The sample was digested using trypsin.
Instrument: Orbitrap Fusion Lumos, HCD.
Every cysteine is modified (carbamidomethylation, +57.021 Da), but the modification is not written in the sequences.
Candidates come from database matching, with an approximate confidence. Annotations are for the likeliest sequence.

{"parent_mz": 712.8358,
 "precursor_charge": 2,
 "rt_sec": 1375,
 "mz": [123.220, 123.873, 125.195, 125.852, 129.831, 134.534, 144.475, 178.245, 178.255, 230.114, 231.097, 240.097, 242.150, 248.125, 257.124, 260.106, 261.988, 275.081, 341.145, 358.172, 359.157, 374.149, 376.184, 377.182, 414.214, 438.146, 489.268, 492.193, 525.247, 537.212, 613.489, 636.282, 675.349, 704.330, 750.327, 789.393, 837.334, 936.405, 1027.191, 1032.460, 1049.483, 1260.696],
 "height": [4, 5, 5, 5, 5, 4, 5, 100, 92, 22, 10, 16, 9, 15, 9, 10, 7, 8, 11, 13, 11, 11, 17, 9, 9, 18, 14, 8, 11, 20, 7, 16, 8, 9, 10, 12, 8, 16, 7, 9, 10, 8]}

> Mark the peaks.
- 248.125: y(2) +QT
- 376.184: y(3) +Q
- 489.268: y(4) +I
- 675.349: y(5) +W
- 789.393: y(6) +N
- 260.106: b(2) +VC
- 374.149: b(3) +N
- 537.212: b(4) +Y
- 636.282: b(5) +V
- 750.327: b(6) +N
- 936.405: b(7) +W
- 1049.483: b(8) +I
- 230.114: y(2)-H2O
- 231.097: y(2)-NH3
- 358.172: y(3)-H2O
- 359.157: y(3)-NH3
- 1032.460: b(8)-NH3
- 704.330: precursor-NH3++
- 377.182: internal-NYV
- 414.214: internal-NWI
- 438.146: internal-CNY

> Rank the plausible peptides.
VCNYVNWIQQT (0.99)

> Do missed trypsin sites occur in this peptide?
It has none.

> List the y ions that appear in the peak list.
y2, y3, y4, y5 and y6.

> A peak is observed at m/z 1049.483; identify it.
m/z 1049.483 represents b(8), namely the first 8 residues (VCNYVNWI), charge 1+.